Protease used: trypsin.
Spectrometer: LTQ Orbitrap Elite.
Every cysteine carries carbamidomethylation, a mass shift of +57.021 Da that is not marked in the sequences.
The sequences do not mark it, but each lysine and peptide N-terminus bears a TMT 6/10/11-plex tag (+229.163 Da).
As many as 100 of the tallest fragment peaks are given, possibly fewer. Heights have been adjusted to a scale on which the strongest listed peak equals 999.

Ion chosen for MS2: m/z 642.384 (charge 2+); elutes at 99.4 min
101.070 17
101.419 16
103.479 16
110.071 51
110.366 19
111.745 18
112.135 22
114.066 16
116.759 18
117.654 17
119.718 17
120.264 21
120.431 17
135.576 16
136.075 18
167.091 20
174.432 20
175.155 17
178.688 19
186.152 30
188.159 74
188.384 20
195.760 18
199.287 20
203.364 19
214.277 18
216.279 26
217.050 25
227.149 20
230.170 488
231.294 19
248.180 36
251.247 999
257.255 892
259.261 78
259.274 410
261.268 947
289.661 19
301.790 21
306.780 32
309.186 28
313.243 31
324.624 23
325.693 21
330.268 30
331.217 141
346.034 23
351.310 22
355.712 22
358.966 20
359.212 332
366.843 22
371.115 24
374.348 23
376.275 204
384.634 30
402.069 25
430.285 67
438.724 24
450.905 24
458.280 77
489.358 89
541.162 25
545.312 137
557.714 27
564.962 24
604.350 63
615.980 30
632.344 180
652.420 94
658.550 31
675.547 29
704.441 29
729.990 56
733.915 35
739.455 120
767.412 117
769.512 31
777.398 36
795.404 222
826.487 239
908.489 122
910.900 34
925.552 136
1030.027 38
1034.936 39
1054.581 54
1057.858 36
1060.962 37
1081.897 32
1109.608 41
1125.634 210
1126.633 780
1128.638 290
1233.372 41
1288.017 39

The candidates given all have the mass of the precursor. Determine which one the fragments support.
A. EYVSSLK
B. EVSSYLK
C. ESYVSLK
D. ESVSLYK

It is B, EVSSYLK.

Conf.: firm, 99%
Ion assignments: [(136.08, "imm. Y"), (230.17, "intact tag"), (331.22, "a1"), (359.21, "b1"), (376.28, "y1"), (430.29, "a2"), (458.28, "b2"), (489.36, "y2"), (545.31, "b3"), (604.35, "a4"), (632.34, "b4"), (652.42, "y3"), (739.46, "y4"), (767.41, "a5"), (777.40, "b5-H2O"), (795.40, "b5"), (826.49, "y5"), (908.49, "b6"), (925.55, "y6")]